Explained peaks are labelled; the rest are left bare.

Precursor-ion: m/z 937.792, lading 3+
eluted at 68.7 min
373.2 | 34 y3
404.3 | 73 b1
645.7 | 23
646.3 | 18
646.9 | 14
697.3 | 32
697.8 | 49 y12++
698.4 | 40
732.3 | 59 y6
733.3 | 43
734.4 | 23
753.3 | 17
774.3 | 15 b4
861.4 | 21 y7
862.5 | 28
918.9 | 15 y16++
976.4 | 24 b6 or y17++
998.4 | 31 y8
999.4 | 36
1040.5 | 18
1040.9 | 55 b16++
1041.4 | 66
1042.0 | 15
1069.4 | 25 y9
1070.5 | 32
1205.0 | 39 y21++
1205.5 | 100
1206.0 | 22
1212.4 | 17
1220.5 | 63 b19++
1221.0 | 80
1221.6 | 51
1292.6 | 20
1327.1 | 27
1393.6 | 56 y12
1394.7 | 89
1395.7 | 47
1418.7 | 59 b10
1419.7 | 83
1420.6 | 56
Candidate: (tmtpro)-VPSWSDENAQPQVAHEPFDTPR
Chance of being right: 0.90
Lower-ranked matches: none
Modified residues: a TMTpro tag on the N-terminus
Share of listed intensity explained: 38%
Backbone bonds with an ion: 9 of 21
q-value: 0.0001
Source protein: histidine kinase (KY5_5722c, A0A291QG21)
Residues: 905-926
Measured neutral mass: 2810.354 Da

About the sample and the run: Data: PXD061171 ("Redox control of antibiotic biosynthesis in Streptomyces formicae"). The specimen is from Streptomyces formicae. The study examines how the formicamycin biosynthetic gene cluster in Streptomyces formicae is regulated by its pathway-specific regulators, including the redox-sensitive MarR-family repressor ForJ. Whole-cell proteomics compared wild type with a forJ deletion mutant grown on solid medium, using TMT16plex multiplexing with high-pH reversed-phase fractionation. Recorded for this sample: material: whole-cell biomass; medium: SFM agar; time: 5 days growth. Digestion protease: trypsin. The fragmentation method was CID, and the measurements were made on Orbitrap Eclipse. The fragment scans are low resolution (about ±0.5 m/z).